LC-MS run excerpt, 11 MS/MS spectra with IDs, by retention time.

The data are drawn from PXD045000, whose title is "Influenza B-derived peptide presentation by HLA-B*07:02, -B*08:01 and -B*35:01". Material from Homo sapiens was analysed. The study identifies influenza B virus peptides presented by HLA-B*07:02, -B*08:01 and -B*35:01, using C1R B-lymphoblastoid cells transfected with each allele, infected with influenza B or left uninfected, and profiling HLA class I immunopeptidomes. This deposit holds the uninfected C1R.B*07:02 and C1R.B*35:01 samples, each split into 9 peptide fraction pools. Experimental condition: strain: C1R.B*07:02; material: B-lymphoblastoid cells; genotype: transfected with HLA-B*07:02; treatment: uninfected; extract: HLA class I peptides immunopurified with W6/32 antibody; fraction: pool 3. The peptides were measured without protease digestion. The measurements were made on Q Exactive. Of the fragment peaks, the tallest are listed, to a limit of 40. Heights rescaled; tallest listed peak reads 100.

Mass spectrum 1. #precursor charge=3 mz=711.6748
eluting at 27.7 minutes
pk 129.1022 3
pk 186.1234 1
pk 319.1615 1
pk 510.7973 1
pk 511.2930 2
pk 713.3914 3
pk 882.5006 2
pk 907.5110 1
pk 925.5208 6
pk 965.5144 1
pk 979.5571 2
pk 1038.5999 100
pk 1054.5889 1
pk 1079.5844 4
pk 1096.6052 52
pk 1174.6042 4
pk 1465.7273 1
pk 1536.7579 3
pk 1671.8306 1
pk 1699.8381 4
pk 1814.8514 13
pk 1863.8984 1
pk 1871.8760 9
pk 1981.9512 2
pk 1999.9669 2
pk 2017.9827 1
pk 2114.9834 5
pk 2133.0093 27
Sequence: GPDGRLLRGHDQYAYDGKD, probability 90%
Error: -0.4 ppm | Intensity explained: 27% | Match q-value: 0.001 | Protein: HLA class I histocompatibility antigen, B alpha chain (HLA-B, P01889) | Precursor neutral mass: 2132.003 Da | Order taken from the database: G1-D3, G4-D11, Q12-Y13
Peak labels: y3+ at 319.1615, y16+ at 1863.8984, b11+ at 1174.6042, b13+ at 1465.7273, b14+ at 1536.7579, b15+ at 1699.8381, b16+ at 1814.8514, b17+ at 1871.8760, b18+ at 1999.9669, b18-H2O+ at 1981.9512, a15+ at 1671.8306, precursor+ at 2133.0093

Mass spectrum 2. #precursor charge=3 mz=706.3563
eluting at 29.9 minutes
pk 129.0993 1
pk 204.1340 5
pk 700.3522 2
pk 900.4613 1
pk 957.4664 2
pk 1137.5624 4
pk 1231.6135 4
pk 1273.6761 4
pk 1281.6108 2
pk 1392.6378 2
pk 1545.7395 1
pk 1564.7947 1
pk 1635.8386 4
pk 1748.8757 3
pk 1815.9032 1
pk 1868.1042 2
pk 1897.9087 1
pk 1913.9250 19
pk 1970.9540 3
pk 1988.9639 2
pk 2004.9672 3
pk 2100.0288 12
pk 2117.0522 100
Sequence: VGPDGRLLRGHDQYAYDGK, probability 90%
Error: +1.0 ppm | Intensity explained: 79% | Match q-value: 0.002 | Protein: HLA class I histocompatibility antigen, B alpha chain (HLA-B, P01889) | Precursor neutral mass: 2116.047 Da | Order taken from the database: V1-D4, G5-D12, Q13-Y14, Y16-D17
Peak labels: y2+ at 204.1340, y15+ at 1748.8757, b12+ at 1273.6761, b14+ at 1564.7947, b15+ at 1635.8386, b17+ at 1913.9250, b17++ at 957.4664, b18+ at 1970.9540, precursor-H2O+++ at 700.3522, precursor+ at 2117.0522

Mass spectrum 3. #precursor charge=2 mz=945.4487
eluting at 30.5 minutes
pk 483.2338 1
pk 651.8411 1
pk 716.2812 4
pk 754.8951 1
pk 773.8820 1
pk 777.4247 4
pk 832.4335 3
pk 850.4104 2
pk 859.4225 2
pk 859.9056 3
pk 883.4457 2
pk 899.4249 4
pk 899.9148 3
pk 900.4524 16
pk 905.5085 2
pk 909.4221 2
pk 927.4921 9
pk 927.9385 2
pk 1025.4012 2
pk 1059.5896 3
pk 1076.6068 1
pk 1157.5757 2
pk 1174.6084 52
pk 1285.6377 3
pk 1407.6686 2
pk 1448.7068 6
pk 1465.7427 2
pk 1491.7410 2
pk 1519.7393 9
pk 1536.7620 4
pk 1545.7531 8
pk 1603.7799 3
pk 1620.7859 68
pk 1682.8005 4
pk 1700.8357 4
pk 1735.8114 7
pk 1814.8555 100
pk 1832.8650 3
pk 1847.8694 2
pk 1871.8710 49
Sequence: GPDGRLLRGHDQYAYDG, probability 99%
Error: +0.6 ppm | Intensity explained: 75% | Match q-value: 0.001 | Protein: HLA class I histocompatibility antigen, B alpha chain (HLA-B, P01889) | Precursor neutral mass: 1888.883 Da | Order taken from the database: G4-R5, L6-R8, G9-H10
Peak labels: y6+ at 716.2812, y9+ at 1025.4012, y12+ at 1407.6686, y14+ at 1620.7859, y15+ at 1735.8114, y16+ at 1832.8650, b5+ at 483.2338, b10+ at 1059.5896, b11+ at 1174.6084, b12++ at 651.8411, b13+ at 1465.7427, b14+ at 1536.7620, b15++ at 850.4104, b16+ at 1814.8555, y13-H2O+ at 1545.7531, y13-NH3++ at 773.8820, y14-NH3+ at 1603.7799, y15-H2O++ at 859.4225, y15-NH3++ at 859.9056, b9-NH3+ at 905.5085, b11-NH3+ at 1157.5757, b12-NH3+ at 1285.6377, b13-NH3+ at 1448.7068, b14-NH3+ at 1519.7393, b15-NH3+ at 1682.8005, b16-NH3++ at 899.4249

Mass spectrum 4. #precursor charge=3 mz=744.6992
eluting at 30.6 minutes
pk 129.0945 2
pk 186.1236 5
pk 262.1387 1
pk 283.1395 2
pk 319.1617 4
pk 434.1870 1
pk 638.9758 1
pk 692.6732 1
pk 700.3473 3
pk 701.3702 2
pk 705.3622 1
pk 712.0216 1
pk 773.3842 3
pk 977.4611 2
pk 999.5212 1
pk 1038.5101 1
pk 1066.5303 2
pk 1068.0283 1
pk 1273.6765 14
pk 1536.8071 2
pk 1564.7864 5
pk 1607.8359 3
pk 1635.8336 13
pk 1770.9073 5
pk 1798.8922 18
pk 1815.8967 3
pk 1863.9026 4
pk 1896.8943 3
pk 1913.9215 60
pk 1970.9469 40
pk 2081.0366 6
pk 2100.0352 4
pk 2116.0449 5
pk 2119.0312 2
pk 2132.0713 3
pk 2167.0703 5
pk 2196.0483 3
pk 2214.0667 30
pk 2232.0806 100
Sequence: VGPDGRLLRGHDQYAYDGKD, probability 90%
Error: +1.7 ppm | Intensity explained: 80% | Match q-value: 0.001 | Protein: HLA class I histocompatibility antigen, B alpha chain (HLA-B, P01889) | Precursor neutral mass: 2231.076 Da | Order taken from the database: V1-G2, P3-D4, G5-D12, K19-D20
Peak labels: y2+ at 262.1387, y3+ at 319.1617, y4+ at 434.1870, y16+ at 1863.9026, y18++ at 1038.5101, b12+ at 1273.6765, b13++ at 701.3702, b14+ at 1564.7864, b15+ at 1635.8336, b16+ at 1798.8922, b17+ at 1913.9215, b18+ at 1970.9469, b6-NH3++ at 283.1395, b17-NH3+ at 1896.8943, b18-NH3++ at 977.4611, b19-H2O+ at 2081.0366, a14+ at 1536.8071, a15+ at 1607.8359, a16+ at 1770.9073, precursor+ at 2232.0806, int. GK at 186.1236

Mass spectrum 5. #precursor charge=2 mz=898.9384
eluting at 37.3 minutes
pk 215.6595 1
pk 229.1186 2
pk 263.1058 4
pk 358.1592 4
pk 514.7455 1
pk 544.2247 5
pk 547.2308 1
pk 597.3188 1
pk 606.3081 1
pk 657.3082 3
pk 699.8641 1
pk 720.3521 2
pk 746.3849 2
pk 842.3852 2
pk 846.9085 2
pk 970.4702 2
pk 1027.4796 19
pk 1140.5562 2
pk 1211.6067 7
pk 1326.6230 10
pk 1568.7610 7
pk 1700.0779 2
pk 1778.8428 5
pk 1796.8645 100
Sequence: IDEIDAIGTKRYDSNS, probability 99%
Error: +1.9 ppm | Intensity explained: 86% | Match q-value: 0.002 | Protein: 26S proteasome regulatory subunit 4 (PSMC1, P62191) | Precursor neutral mass: 1795.862 Da | Order taken from the database: T9-S16
Peak labels: y8+ at 970.4702, y9+ at 1027.4796, y10+ at 1140.5562, y11+ at 1211.6067, y11++ at 606.3081, y12+ at 1326.6230, y13++ at 720.3521, y14+ at 1568.7610, y15++ at 842.3852, b2+ at 229.1186, b3+ at 358.1592, b6+ at 657.3082, precursor+ at 1796.8645

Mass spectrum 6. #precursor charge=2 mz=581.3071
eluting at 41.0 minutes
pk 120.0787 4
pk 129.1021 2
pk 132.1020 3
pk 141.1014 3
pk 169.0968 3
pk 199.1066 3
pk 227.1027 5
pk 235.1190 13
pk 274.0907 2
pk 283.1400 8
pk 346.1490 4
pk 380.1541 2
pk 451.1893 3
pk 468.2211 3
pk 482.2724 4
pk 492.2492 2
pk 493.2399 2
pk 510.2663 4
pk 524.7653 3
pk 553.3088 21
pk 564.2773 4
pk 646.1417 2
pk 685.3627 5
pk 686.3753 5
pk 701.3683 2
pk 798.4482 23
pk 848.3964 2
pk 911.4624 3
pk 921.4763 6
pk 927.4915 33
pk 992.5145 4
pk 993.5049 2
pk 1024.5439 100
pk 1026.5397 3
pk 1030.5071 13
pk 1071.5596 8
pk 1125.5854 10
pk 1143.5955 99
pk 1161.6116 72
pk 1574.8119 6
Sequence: HPEIYRSFL, probability 99%
Error: +1.6 ppm | Intensity explained: 40% | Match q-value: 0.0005 | Protein: Paired amphipathic helix protein Sin3b (SIN3B, O75182) | Precursor neutral mass: 1160.600 Da | Order taken from the database: Y5-F8
Peak labels: y1+ at 132.1020, y5+ at 685.3627, y6+ at 798.4482, y7+ at 927.4915, y8+ at 1024.5439, b2+ at 235.1190, b8+ at 1030.5071, b3-H2O+ at 346.1490, imm F at 120.0787

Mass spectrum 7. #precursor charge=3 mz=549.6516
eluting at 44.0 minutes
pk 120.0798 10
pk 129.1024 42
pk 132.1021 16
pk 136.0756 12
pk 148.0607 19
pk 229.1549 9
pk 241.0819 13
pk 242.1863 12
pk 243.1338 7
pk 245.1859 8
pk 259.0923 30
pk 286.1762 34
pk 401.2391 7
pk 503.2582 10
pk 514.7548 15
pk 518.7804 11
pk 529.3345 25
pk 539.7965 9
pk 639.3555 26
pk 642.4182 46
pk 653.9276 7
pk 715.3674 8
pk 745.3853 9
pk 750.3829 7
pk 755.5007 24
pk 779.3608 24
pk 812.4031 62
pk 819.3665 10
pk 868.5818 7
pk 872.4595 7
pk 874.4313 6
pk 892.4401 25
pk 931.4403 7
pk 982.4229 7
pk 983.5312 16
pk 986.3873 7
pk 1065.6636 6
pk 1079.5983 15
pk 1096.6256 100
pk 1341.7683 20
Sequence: IKSSLIILKQVM(ox)EE, probability 90%
Error: +0.3 ppm | Intensity explained: 33% | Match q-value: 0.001 | Protein: Proteasome subunit alpha type-5 (PSMA5, P28066) | Precursor neutral mass: 1645.933 Da | Order taken from the database: I1-K2, S3-L5, K9-E13
Peak labels: y1+ at 148.0607, y6+ at 779.3608, y7+ at 892.4401, b2+ at 242.1863, b5+ at 529.3345, b6+ at 642.4182, b7+ at 755.5007, b8+ at 868.5818, y2-H2O+ at 259.0923, y7-H2O+ at 874.4313, y12-CH4SO+ at 1341.7683, int. SSLI at 401.2391

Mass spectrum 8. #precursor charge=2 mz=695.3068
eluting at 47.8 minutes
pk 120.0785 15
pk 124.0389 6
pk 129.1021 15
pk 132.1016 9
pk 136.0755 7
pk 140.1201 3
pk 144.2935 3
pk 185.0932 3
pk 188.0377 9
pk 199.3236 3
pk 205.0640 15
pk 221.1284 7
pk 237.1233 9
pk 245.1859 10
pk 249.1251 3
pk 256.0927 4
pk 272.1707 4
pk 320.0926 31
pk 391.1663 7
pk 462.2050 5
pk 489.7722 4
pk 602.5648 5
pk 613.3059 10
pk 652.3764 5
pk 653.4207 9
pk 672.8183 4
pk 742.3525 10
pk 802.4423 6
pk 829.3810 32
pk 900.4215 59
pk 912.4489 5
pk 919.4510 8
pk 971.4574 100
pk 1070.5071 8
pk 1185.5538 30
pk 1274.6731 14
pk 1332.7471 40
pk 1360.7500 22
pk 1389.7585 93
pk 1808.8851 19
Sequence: GM(ox)DVAASEFFRSG, probability 99%
Error: -2.9 ppm | Intensity explained: 47% | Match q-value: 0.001 | Protein: Alpha-enolase (ENO1, P06733) | Precursor neutral mass: 1388.599 Da | Order taken from the database: G1-M2, F9-G13
Peak labels: y5+ at 613.3059, y6+ at 742.3525, y7+ at 829.3810, y8+ at 900.4215, y9+ at 971.4574, y11+ at 1185.5538, b2+ at 205.0640, b3+ at 320.0926, b3-CH4SO+ at 256.0927, imm F at 120.0785

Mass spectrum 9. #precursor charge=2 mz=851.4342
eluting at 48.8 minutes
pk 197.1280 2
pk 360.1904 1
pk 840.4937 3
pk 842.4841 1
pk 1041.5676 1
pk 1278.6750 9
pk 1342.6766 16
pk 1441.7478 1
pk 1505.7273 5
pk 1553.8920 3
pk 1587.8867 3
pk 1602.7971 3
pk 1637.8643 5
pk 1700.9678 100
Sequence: VPYPGM(ox)SNPEVIRNL, probability 90%
Error: -1.0 ppm | Intensity explained: 27% | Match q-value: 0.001 | Protein: Tyrosine-protein kinase Blk (BLK, P51451) | Precursor neutral mass: 1700.854 Da | Order taken from the database: P4-M6, S7-N8, P9-L15
Peak labels: y7+ at 840.4937, y9+ at 1041.5676, y12+ at 1342.6766, y13+ at 1505.7273, y14+ at 1602.7971, b2+ at 197.1280, b3+ at 360.1904, y12-CH4SO+ at 1278.6750, y13-CH4SO+ at 1441.7478

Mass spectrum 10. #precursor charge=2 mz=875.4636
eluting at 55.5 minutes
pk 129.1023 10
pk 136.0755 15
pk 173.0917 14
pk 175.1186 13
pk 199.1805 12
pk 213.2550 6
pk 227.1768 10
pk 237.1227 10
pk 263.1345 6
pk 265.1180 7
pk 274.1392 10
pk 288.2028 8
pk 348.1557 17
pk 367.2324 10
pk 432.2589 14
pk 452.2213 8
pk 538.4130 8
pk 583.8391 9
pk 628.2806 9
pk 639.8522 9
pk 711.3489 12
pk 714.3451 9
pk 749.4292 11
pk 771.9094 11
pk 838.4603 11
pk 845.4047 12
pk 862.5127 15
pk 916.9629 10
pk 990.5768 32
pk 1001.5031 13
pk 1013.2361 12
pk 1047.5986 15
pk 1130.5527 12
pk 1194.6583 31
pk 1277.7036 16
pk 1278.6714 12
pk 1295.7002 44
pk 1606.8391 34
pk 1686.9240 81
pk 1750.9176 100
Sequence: LLASVHQLQGFTYTAT, probability 90%
Error: +1.7 ppm | Intensity explained: 43% | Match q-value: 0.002 | Protein: Integrin alpha-X (ITGAX, P20702) | Precursor neutral mass: 1748.913 Da | Order taken from the database: A3-Q7, Y13-T16
Peak labels: y9+ at 1001.5031, b2+ at 227.1768, b7+ at 749.4292, b8+ at 862.5127, b9+ at 990.5768, b10+ at 1047.5986, b11+ at 1194.6583, b12+ at 1295.7002, y2-H2O+ at 173.0917, y3-H2O+ at 274.1392, b4-H2O+ at 367.2324, b12-H2O+ at 1277.7036, b12-NH3+ at 1278.6714, b12-NH3++ at 639.8522, b14-NH3++ at 771.9094, a2+ at 199.1805, int. TY-CO at 237.1227, int. TY at 265.1180, imm Y at 136.0755

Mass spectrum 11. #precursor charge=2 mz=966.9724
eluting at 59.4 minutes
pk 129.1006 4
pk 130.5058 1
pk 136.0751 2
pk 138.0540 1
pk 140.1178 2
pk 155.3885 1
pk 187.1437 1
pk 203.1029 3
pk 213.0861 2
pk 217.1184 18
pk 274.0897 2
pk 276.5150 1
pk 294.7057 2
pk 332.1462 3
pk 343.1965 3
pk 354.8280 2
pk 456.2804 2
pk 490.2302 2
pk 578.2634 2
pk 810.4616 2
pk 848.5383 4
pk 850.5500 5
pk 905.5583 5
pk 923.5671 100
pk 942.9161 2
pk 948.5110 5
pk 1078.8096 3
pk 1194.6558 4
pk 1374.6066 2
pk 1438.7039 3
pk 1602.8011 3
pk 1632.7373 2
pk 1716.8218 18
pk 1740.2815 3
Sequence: TIQLIQNHFVDEYDPT, probability 90%
Error: +1.9 ppm | Intensity explained: 28% | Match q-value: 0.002 | Precursor neutral mass: 1931.930 Da | Order taken from the database: T1-Q3, I5-H8, F9-V10, D11-E12, P15-T16
Peak labels: y2+ at 217.1184, y3+ at 332.1462, b3+ at 343.1965, b4+ at 456.2804, b8+ at 948.5110, b10+ at 1194.6558, b12+ at 1438.7039, b14+ at 1716.8218, a2+ at 187.1437, imm Y at 136.0751